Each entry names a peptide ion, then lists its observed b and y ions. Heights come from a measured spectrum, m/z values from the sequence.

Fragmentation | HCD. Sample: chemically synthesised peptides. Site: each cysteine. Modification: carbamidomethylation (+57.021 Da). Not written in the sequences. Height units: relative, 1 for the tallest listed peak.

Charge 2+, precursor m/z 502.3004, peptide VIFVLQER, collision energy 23
MZ 213.160 INT 0.33 b2,
MZ 304.162 INT 0.02 y2,
MZ 360.228 INT 0.12 b3,
MZ 396.224 INT 0.13 y6++,
MZ 432.220 INT 0.08 y3,
MZ 452.766 INT 0.02 y7++,
MZ 459.297 INT 0.04 b4,
MZ 545.304 INT 0.25 y4,
MZ 644.373 INT 0.20 y5,
MZ 791.441 INT 1.00 y6,
MZ 904.525 INT 0.04 y7

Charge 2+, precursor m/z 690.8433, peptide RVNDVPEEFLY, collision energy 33
MZ 182.081 INT 0.12 y1,
MZ 295.165 INT 0.15 y2,
MZ 341.188 INT 0.02 b6++,
MZ 405.709 INT 0.02 b7++,
MZ 470.230 INT 0.04 b8++,
MZ 485.247 INT 0.33 b4,
MZ 584.315 INT 0.62 b5,
MZ 797.372 INT 0.03 y6,
MZ 810.410 INT 0.22 b7,
MZ 939.453 INT 1.00 b8,
MZ 1086.521 INT 0.62 b9,
MZ 1199.605 INT 0.06 b10

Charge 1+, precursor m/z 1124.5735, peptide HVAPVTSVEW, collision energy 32
MZ 237.135 INT 1.00 b2,
MZ 308.172 INT 0.82 b3,
MZ 405.224 INT 0.09 b4,
MZ 504.293 INT 0.35 b5,
MZ 605.341 INT 0.18 b6,
MZ 692.373 INT 0.13 b7,
MZ 791.441 INT 0.21 b8,
MZ 817.409 INT 0.37 y7,
MZ 888.446 INT 0.18 y8,
MZ 920.484 INT 0.41 b9